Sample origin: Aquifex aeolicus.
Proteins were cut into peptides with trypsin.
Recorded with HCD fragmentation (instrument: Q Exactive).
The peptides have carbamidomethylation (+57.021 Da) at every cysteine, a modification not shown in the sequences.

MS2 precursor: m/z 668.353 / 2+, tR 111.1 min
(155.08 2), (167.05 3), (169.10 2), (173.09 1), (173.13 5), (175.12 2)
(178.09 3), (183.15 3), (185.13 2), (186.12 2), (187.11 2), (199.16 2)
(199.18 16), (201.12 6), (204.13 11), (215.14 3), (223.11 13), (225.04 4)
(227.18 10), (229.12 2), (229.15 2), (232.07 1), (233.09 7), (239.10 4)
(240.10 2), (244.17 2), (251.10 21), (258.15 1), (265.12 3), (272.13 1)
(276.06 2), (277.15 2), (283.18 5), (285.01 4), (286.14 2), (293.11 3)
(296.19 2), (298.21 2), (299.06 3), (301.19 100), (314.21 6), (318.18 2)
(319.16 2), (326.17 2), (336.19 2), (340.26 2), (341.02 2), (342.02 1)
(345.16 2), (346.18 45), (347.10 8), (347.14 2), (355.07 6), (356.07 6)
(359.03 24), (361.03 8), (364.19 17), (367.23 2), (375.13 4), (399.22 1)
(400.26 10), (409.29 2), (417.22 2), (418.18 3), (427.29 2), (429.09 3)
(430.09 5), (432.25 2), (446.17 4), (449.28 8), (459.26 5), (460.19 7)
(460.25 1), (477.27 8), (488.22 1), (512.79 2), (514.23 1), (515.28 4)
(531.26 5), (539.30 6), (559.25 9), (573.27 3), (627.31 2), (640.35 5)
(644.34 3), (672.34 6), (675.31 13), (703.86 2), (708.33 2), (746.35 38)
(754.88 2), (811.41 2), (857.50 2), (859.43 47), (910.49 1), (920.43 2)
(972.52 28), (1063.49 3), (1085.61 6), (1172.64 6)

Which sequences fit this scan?
1. YSIILACDVPGK	99%

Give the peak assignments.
[(301.19, "y3"), (859.43, "y8"), (346.18, "b3-H2O"), (746.35, "y7"), (972.52, "y9"), (251.10, "b2"), (364.19, "b3"), (199.18, "internal II-CO"), (223.11, "a2"), (675.31, "y6"), (204.13, "y2"), (400.26, "y4"), (227.18, "internal II"), (477.27, "b4"), (449.28, "a4"), (347.10, "internal ACD"), (233.09, "b2-H2O"), (460.19, "internal LACD"), (1085.61, "y10"), (201.12, "internal SI"), (1172.64, "y11"), (314.21, "internal SII"), (283.18, "y3-H2O"), (459.26, "b4-H2O"), (173.13, "internal SI-CO"), (375.13, "internal CDV"), (446.17, "internal ACDV"), (515.28, "y5"), (340.26, "internal IIL"), (186.12, "y2-H2O"), (427.29, "internal SIIL"), (276.06, "internal CD"), (185.13, "internal LA"), (155.08, "internal PG"), (298.21, "internal ILA"), (187.11, "y2-NH3"), (345.16, "internal LAC"), (336.19, "a3"), (232.07, "internal AC")]